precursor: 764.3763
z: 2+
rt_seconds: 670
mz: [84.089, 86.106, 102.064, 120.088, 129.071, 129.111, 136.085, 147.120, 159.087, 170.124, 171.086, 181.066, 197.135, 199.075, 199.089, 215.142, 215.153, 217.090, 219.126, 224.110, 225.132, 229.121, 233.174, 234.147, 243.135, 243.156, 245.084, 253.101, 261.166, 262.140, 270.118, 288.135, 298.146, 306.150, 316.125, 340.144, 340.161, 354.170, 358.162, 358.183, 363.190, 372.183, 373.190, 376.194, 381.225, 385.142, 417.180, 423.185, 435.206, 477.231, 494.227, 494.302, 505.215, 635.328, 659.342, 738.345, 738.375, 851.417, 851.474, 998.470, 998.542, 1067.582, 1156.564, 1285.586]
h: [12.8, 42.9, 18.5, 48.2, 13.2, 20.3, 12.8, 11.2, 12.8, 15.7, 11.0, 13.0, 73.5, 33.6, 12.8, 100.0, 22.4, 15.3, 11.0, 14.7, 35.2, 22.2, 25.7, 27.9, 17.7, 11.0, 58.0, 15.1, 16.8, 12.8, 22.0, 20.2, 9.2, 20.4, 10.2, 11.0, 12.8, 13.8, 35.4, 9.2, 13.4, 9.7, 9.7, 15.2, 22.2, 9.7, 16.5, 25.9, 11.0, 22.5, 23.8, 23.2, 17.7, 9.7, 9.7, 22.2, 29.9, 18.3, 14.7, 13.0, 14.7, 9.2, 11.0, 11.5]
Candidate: EIESAFIDELFSK
Confidence: near certain
Modifications: none
Chemical formula: C70H106N14O24
Calculated mass: 1526.7504 Da
Identified fragments: 215.14: a2, 358.16: int(IDE), 225.13: b2-H2O, 738.38: y6, 234.15: y2, 494.30: y4, 381.23: y3, 306.15: int(SAF), 288.14: int(SAF-H2O), 243.14: b2, 376.19: int(FID), 851.47: y7, 998.54: y8, 354.17: b3-H2O, 363.19: y3-H2O, 1285.59: y11, 147.12: y1, 1156.56: y10, 372.18: b3

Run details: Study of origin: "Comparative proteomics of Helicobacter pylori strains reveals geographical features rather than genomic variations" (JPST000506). Sample details: organism: Helicobacter pylori. Proteolysis was carried out with trypsin.